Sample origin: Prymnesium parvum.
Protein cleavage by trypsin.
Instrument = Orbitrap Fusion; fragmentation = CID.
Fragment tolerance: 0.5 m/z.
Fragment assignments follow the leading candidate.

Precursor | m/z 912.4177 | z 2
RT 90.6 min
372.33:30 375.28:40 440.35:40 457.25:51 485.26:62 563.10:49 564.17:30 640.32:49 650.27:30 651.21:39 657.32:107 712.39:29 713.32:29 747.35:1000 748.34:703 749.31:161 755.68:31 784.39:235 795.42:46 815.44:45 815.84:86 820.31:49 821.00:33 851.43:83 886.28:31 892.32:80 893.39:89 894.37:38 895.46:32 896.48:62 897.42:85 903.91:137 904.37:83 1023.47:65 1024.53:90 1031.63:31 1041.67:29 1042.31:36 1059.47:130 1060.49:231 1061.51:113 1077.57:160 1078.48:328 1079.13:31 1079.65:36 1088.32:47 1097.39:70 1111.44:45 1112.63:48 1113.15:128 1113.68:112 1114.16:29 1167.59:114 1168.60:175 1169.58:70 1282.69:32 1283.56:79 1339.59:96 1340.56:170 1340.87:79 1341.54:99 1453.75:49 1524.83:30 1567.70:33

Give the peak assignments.
747.35	y_7
1060.49	b_11-17
1077.57	b_11
1059.47	b_11-18
1167.59	y_11
1061.51	b_11-17 isotope
657.32	b_7
1339.59	y_13
893.39	y_8-17
897.42	b_10-17
1023.47	y_9
485.26	b_5
896.48	b_10-18
457.25	a_5
640.32	b_7-17
375.28	y_3
894.37	y_8-17 isotope
1282.69	y_12
372.33	b_4
650.27	y_6

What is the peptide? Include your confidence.
WAGGLGDGSLYPSGMAER (secure, 99%)